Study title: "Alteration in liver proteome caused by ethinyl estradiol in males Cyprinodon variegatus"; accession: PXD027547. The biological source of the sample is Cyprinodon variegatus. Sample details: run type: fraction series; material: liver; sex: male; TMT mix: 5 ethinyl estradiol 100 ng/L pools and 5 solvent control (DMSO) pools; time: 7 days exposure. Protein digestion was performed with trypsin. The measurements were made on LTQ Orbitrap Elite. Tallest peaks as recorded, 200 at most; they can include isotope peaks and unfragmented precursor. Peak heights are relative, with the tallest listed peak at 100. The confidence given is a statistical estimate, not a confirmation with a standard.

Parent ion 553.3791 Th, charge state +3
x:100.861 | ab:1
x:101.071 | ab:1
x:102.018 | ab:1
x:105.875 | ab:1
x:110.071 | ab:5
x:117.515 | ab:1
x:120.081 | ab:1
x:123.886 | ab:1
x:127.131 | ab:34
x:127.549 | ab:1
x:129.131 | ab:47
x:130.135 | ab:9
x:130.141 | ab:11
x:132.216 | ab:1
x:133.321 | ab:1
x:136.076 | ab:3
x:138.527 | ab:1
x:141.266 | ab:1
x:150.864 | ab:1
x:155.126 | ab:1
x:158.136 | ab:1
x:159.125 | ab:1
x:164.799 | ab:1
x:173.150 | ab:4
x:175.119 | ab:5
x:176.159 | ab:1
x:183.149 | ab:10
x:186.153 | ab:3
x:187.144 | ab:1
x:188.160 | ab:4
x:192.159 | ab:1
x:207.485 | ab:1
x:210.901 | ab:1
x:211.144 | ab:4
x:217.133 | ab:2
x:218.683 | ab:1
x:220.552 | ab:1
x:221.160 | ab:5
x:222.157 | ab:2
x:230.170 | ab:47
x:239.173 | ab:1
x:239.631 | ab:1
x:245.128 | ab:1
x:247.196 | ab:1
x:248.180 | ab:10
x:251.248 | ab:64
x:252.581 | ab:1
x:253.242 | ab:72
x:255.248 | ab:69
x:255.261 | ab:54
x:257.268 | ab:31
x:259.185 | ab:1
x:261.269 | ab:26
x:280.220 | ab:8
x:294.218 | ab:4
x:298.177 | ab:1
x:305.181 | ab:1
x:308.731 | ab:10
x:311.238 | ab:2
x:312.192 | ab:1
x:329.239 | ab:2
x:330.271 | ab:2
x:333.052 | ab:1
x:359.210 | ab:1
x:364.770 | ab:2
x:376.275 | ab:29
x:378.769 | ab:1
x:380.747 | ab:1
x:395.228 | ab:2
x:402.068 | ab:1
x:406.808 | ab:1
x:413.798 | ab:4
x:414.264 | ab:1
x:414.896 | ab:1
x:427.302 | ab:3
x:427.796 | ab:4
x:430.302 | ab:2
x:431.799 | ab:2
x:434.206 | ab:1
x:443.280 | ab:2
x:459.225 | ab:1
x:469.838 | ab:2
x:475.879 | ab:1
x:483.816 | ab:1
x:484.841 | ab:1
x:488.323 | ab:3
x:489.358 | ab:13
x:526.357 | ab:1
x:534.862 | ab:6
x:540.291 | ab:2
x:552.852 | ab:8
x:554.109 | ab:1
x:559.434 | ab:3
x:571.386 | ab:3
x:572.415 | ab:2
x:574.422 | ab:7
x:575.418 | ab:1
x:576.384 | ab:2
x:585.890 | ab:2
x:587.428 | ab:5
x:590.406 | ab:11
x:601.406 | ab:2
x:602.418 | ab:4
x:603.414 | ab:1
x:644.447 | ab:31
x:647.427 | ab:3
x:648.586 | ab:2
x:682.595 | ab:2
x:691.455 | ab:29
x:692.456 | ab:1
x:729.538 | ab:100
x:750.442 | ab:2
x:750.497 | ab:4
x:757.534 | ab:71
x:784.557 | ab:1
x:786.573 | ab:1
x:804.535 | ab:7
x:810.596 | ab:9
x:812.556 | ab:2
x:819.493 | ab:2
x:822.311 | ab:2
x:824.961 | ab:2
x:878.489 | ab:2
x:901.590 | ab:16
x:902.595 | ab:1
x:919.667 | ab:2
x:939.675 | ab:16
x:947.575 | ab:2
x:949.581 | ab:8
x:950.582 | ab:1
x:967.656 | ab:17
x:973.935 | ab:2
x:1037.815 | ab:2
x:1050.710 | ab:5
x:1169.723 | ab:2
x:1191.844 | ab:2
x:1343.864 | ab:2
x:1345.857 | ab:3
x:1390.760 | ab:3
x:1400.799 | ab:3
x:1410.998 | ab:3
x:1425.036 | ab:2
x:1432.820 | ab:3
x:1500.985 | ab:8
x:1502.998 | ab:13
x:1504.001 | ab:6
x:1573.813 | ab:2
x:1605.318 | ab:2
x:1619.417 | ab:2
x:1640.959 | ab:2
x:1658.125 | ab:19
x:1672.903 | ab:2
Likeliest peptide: [TMT6plex]-K[TMT6plex]GLPITTIK[TMT6plex]
Reliability: 99%
Close rivals: n/a
Modifications: a TMT 6/10/11-plex tag on the N-terminus, a TMT 6/10/11-plex tag on K1 and a TMT 6/10/11-plex tag on K9 | Theoretical neutral mass: 1657.1111 Da | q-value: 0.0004 | Order taken from the database: none
Assigned peaks:
729.538	a3
757.534	b3
129.131	reporter ion
230.170	tag ion
127.131	reporter ion
644.447	b2
376.275	y1
691.455	y4
1658.125	p
901.590	y6
489.358	y2
130.141	reporter ion
590.406	y3
130.135	reporter ion
804.535	y5
534.862	b6++
1050.710	b6-H2O
587.428	b1
427.796	b4++
294.218	b1++
559.434	a1
576.384	b7-H2O++
312.192	internal PIT
902.595	y6 13C
692.456	y4 13C